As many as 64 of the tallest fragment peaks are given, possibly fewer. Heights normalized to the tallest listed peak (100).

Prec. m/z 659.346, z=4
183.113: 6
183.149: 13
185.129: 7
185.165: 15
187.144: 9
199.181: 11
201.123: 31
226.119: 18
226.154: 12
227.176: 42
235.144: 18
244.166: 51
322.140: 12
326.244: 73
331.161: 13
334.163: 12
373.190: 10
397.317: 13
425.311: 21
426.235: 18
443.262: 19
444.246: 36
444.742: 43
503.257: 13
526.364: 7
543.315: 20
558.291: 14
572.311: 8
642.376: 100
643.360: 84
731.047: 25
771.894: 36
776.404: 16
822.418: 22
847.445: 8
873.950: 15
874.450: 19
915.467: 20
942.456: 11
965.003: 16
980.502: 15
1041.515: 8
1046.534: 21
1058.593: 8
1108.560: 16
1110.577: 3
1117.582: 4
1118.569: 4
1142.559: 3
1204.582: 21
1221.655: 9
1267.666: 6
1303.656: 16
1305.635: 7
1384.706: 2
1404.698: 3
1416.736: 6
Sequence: SDKLVYVDLLREEADTKTDAGAPK, probability 0.90
Elemental formula: C114H188N30O41
Intensity explained: 41%
Bonds covered: 9 of 23
Protein: BCL-6 corepressor (Bcor, Q8CGN4)
Protein positions: 801-824
Protein's organism: Mus musculus
Measured neutral mass: 2633.355 Da
Order not fixed by the main ion series: S1-K3, D8-D15, T16-T18, A20-A22, P23-K24
Identified fragments:
m/z 226.119: internal GAP
m/z 226.154: y2-H2O
m/z 244.166: y2
m/z 331.161: b3
m/z 426.235: b4-H2O
m/z 443.262: y5
m/z 444.246: b4
m/z 444.742: y9++
m/z 543.315: b5
m/z 558.291: y6
m/z 643.360: b11-NH3++
m/z 731.047: y20+++
m/z 873.950: b15++
m/z 874.450: b15++ isotope
m/z 915.467: y17++
m/z 965.003: y18++
m/z 1046.534: y19++

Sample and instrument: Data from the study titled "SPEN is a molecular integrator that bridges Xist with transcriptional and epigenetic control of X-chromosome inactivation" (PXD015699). The sample originates from Mus musculus. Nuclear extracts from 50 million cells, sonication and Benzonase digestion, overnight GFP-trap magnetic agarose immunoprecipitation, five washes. Sample conditions: material: nuclear extract; extract: GFP-trap immunoprecipitate. The proteins had been digested by trypsin. Spectra were acquired by HCD fragmentation; the instrument was Q Exactive HF-X.